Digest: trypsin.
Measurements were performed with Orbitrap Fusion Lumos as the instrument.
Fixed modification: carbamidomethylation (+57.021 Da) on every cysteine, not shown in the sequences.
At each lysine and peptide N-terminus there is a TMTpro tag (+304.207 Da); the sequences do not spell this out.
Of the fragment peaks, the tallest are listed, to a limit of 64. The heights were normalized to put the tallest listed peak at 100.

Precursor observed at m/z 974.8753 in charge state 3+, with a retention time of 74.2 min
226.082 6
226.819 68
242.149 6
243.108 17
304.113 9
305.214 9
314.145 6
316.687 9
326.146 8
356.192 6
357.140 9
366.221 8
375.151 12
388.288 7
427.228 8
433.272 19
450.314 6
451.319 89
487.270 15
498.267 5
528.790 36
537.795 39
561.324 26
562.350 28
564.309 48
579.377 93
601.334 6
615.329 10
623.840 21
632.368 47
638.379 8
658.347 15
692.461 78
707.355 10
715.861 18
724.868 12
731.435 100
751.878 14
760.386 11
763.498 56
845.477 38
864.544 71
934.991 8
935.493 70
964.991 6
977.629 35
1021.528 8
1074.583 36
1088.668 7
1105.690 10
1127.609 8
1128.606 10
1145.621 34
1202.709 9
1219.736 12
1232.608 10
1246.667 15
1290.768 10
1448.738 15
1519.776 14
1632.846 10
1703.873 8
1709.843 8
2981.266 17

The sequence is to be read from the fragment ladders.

The precursor's neutral mass is 2921.604 Da, given m/z 974.8753 and charge 3+.

y series, C-terminal residue first, counted from water plus a proton (19.018):
y1 451.319: +432.301 = K(+304.21)
y2 579.377: +128.058 = Q
y3 692.461: +113.084 = L/I
y4 763.498: +71.037 = A
y5 864.544: +101.046 = T
y6 977.629: +113.085 = L/I
y7 1105.690: +128.061 = Q
y8 1219.736: +114.046 = N
y9 1290.768: +71.032 = A
The gap from the last y ion to the whole peptide (MH+) is 1631.84, which corresponds to an unresolved gap

Reading the b ions from the N-terminus, with a proton (1.007) as the start:
b1 433.272: +432.265 = Q with the terminal +304.21
b2 561.324: +128.052 = Q
b3 632.368: +71.044 = A
b4 731.435: +99.067 = V
b5 845.477: +114.042 = N
b7 1074.583: +229.106 = a gap that may be Q + T (this step gives no order)
b8 1145.621: +71.038 = A
b9 1246.667: +101.046 = T
b11 1448.738: +202.071 = a gap that may be A + M, or D + S (this step gives no order)
b12 1519.776: +71.038 = A
b13 1632.846: +113.070 = L/I
b14 1703.873: +71.027 = A

So far the sequence reads QQAVN<229.106>AT<202.071>ALANQLTALQK, with masses in place of the unread parts. Read L as L or I.

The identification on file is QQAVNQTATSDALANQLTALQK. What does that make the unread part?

229.106 = QT (calculated 229.106)
202.071 = SD (calculated 202.059)
Peptide mass: 2921.607 Da (calculated).

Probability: 99%
Explained peaks:
  451.319 y1
  579.377 y2
  692.461 y3
  763.498 y4
  864.544 y5
  977.629 y6
  1105.690 y7
  1219.736 y8
  1290.768 y9
  433.272 b1
  561.324 b2
  632.368 b3
  731.435 b4
  845.477 b5
  1074.583 b7
  1145.621 b8
  1246.667 b9
  1448.738 b11
  1519.776 b12
  1632.846 b13
  1703.873 b14
  562.350 y2-NH3
  1088.668 y7-NH3
  1202.709 y8-NH3
  1127.609 b8-H2O
  242.149 int QL
  243.108 int NQ
  304.113 int TSD
  314.145 int ANQ
  356.192 int NQL
  375.151 int ATSD
  427.228 int LANQ
  305.214 intact tag
  1128.606 b8-H2O 13C